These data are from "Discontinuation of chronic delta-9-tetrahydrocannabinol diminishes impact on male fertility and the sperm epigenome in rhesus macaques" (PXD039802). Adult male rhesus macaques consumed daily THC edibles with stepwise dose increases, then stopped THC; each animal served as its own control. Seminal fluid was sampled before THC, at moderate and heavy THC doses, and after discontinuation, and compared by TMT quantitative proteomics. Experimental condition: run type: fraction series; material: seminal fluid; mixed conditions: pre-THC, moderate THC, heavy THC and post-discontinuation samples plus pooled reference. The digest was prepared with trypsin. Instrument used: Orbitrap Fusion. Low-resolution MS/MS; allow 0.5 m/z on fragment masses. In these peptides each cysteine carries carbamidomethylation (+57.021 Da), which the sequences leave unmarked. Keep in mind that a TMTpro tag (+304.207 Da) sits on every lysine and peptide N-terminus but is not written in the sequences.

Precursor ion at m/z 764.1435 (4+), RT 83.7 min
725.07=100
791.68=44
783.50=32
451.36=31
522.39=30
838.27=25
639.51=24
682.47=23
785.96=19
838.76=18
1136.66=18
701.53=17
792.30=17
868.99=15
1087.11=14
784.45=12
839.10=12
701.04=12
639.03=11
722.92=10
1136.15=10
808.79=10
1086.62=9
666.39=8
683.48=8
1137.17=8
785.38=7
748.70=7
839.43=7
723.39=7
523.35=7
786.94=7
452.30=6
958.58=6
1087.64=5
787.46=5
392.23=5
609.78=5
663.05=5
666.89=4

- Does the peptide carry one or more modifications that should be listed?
  None to report.

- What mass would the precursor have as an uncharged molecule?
  With 1.00728 as the proton mass, (m/z − 1.00728) × 4 = 3052.545 Da.

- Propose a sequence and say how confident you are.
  {"ACHISCNALLQDNIADAVTCAK": 0.99}

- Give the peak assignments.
    392.23 y4²⁺
  451.36 y1
  452.30 y1 iso1
  522.39 y2
  523.35 y2 iso1
  609.78 b8²⁺
  666.39 b9²⁺
  682.47 y3
  683.48 y3 iso1
  722.92 b10²⁺
  783.50 y4
  784.45 y4 iso1
  1086.62 b17²⁺
  1136.15 b18²⁺

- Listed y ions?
  y1, y2, y3 and y4.

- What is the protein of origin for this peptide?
  Lysozyme C (LYZ, P30201), residues 94 to 115.

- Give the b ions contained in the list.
  b8, b9, b10, b17 and b18.

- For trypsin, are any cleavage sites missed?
  No site was missed.